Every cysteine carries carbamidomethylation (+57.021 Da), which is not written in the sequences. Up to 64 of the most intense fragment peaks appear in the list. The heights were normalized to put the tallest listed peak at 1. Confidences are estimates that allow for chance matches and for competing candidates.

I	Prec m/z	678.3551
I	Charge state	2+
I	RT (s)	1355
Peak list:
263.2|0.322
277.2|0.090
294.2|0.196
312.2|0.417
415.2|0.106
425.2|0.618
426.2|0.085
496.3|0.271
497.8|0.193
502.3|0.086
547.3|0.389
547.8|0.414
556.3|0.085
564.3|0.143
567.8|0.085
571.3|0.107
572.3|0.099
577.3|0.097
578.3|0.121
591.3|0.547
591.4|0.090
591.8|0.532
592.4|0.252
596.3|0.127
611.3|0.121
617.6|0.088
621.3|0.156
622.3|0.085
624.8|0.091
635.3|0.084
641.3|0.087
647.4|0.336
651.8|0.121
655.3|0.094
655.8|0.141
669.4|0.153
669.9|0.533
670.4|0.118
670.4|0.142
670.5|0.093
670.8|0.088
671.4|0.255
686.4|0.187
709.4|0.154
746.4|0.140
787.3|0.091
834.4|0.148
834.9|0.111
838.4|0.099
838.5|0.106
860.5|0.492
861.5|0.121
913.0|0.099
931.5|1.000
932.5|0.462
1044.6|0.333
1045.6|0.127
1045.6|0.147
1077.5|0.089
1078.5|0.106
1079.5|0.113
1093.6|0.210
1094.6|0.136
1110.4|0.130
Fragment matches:
- y2, 263.2
- y5, 647.4
- y6, 746.4
- y7, 860.5
- y8, 931.5
- y9, 1044.6
- y10^2, 591.3
- b3, 312.2
- b4, 425.2
- b5, 496.3
- b7, 709.4
- b8, 838.5
- b10, 1093.6
- b10^2, 547.3
- b3-18, 294.2
- parent-18^2, 669.4
- b4 M+1, 426.2
- y7 M+1, 861.5
- y8 M+1, 932.5
- y9 M+1, 1045.6
- b10 M+1, 1094.6
Candidates, best first: {"SSHIANVERVPF": 0.99}
Mods: none
Elemental formula: C60H94N18O18
Calculated monoisotopic mass: 1354.6993 Da

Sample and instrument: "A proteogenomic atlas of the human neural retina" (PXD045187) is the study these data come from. The sample originates from Homo sapiens. The sample: material: neural retina; clinical group: healthy (no visual impairment). Digestion protease: chymotrypsin. The instrument was timsTOF Pro 2. Fragment tolerance: 0.5 m/z.